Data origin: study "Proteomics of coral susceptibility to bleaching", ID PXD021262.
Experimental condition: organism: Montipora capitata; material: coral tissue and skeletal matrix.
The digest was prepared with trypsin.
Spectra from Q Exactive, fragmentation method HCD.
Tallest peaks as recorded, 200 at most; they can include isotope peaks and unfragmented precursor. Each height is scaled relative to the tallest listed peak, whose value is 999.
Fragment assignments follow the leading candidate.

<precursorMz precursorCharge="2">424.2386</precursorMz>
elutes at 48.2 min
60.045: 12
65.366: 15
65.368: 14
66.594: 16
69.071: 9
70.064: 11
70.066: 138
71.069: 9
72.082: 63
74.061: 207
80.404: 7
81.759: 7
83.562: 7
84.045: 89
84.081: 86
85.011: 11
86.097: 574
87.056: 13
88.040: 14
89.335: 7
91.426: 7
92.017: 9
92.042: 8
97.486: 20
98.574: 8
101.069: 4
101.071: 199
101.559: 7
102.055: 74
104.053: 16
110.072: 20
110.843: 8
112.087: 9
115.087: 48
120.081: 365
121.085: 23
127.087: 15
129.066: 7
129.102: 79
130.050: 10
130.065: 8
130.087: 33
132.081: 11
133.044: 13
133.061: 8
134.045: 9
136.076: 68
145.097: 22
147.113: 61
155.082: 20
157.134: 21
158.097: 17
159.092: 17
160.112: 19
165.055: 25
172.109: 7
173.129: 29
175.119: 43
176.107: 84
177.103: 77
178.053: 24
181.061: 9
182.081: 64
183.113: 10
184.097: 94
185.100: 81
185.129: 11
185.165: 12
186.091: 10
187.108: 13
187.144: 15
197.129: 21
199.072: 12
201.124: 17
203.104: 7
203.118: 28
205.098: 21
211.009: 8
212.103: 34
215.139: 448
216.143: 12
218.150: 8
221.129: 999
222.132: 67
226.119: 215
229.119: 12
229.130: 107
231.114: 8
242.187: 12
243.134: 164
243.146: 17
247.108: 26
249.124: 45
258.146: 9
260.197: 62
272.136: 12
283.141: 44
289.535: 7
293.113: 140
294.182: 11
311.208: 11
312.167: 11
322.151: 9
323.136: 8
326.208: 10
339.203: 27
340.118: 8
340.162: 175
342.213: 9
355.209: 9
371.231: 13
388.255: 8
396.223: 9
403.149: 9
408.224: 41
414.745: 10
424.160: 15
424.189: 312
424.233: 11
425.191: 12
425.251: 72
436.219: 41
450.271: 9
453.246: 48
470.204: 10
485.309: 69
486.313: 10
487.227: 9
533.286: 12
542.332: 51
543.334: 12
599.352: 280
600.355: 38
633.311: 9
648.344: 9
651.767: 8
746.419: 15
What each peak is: y1 = 147.113, y2 = 260.197, y3 = 388.255, y4 = 485.309, y5 = 542.332, y6 = 599.352, y7 = 746.419, b2 = 249.124, y1-H2O = 129.102, y1-NH3 = 130.087, y2-H2O = 242.187, y3-NH3 = 371.231, b2-H2O = 231.114, a1 = 74.061, a2 = 221.129, int. GP-CO = 127.087, int. GP = 155.082, int. FG-CO = 177.103, int. FG = 205.098, int. GGP = 212.103, int. PQ = 226.119, int. GPQ = 283.141, int. PQI = 339.203, int. GGPQ = 340.162, int. GPQI = 396.223, imm(P) = 70.066, imm(Q-NH3) = 84.045, imm(K-NH3) = 84.081, imm(L/I) = 86.097, imm(Q) = 101.071, imm(F) = 120.081, imm(P) 13C = 71.069, imm(F) 13C = 121.085, a2 13C = 222.132, y4 13C = 486.313, y5 13C = 543.334, y6 13C = 600.355
Peptide: TFGGPQIK
Probability correct: 99%
Not ruled out: none close
PTMs: none
Precursor error: +3.2 ppm
Explained intensity: 58%